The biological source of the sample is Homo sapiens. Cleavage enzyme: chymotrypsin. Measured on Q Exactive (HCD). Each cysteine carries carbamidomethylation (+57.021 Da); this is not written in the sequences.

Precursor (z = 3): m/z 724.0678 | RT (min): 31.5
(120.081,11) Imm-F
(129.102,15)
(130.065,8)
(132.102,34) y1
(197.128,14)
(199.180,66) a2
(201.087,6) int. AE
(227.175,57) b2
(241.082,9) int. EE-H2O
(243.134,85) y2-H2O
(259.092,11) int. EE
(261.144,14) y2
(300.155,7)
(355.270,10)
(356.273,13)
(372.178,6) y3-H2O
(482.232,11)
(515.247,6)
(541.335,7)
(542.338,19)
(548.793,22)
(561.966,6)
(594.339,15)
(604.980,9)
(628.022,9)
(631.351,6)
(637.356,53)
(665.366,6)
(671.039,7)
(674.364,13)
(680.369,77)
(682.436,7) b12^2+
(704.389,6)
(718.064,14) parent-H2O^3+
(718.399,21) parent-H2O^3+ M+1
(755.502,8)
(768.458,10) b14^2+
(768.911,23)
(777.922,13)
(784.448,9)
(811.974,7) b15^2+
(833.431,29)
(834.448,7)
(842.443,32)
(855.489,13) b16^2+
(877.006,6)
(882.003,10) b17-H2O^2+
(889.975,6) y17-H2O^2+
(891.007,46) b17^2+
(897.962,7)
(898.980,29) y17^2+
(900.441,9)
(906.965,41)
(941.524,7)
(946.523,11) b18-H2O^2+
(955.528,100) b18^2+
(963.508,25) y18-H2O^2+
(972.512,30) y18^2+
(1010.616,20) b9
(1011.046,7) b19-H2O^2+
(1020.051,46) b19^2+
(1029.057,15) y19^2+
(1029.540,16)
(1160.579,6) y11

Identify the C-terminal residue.
It is leucine or isoleucine (L/I).

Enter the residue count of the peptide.
A total of 20 residues.

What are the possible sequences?
ILFPRKPSAPKKGDSSAEEL (confidence 99%)

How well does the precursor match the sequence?
Calc. m/z 724.0671, error +1.0 ppm.